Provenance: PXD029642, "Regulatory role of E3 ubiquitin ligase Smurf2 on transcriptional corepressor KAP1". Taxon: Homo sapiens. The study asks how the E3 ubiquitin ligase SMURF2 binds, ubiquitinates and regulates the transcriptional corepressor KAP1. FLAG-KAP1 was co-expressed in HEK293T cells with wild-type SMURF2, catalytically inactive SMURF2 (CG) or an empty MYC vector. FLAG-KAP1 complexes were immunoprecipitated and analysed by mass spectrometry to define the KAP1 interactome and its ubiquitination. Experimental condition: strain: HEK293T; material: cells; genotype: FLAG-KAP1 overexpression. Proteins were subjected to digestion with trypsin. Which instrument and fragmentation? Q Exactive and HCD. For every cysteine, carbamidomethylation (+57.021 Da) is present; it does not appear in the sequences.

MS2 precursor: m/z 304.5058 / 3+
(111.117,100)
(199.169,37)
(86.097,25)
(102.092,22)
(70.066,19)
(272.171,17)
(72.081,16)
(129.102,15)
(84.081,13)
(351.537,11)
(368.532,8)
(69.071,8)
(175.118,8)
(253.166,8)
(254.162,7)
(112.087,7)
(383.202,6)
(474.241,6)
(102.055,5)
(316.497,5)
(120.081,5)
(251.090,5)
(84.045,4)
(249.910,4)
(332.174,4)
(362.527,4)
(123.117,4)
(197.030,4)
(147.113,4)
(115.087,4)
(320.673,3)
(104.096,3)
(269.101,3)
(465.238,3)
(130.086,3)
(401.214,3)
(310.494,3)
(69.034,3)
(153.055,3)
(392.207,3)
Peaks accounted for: Imm-P 70.066, y2 272.171, Imm-K-NH3 84.081, y1 175.118, y2-H2O 254.162, Imm-R-NH3 112.087, b3 383.202, a1 102.055, Imm-E-H2O 84.045, b5(2+) 320.673, y3 401.214
Candidate: EPRKEPR (80%)
Precursor neutral mass: 910.496 Da